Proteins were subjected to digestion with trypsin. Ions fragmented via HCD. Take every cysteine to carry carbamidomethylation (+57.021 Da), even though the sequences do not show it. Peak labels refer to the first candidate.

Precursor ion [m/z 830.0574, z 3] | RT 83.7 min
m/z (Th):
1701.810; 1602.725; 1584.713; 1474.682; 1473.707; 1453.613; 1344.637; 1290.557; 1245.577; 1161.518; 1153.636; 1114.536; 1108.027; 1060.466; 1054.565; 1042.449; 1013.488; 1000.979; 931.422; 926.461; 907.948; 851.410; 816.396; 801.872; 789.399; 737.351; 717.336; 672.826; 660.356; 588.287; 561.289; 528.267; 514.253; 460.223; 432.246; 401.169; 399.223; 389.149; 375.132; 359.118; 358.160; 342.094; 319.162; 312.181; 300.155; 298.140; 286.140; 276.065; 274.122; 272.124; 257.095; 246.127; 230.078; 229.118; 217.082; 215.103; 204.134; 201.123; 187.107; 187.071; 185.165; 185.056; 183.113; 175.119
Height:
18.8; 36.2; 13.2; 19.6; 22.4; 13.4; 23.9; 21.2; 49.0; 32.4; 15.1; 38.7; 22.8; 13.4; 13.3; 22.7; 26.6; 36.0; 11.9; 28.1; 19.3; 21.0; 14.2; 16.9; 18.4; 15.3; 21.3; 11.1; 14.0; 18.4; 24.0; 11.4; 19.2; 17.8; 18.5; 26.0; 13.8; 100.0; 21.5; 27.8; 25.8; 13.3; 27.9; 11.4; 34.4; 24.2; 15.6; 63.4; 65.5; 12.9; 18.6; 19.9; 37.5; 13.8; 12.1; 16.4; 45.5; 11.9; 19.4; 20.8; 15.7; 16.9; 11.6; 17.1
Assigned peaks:
| m/z | ion |
|---|---|
| 204.134 | y2 |
| 319.162 | y3 |
| 432.246 | y4 |
| 561.289 | y5 |
| 660.356 | y6 |
| 789.399 | y7 |
| 926.461 | y8 |
| 1013.488 | y9 |
| 1114.536 | y10 |
| 1245.577 | y11 |
| 1344.637 | y12 |
| 672.826 | y12 2+ |
| 1473.707 | y13 |
| 737.351 | y13 2+ |
| 1602.725 | y14 |
| 801.872 | y14 2+ |
| 1701.810 | y15 |
| 851.410 | y15 2+ |
| 907.948 | y16 2+ |
| 1000.979 | y18 2+ |
| 1108.027 | y20 2+ |
| 274.122 | b2 |
| 389.149 | b3 |
| 187.107 | y2-NH3 |
| 1584.713 | y14-H2O |
| 246.127 | a2 |
| 187.071 | int(GE) |
| 201.123 | int(VE-CO) |
| 215.103 | int(DV) |
| 229.118 | int(VE) |
| 272.124 | int(DVG) |
| 276.065 | int(CD) |
| 286.140 | int(VGE) |
| 300.155 | int(GEI) |
| 358.160 | int(VEE) |
| 375.132 | int(CDV) |
| 399.223 | int(VGEI) |
| 401.169 | int(DVGE) |
Interpretation: LCDVGEIVEEVMTSHEVELDGK [99%]
Mods: only the fixed ones
Elemental formula: C104H170N26O40S2
Theoretical neutral mass: 2487.1509 Da
Mass error: -0.2 ppm
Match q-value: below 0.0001
Neutral mass: 2487.150 Da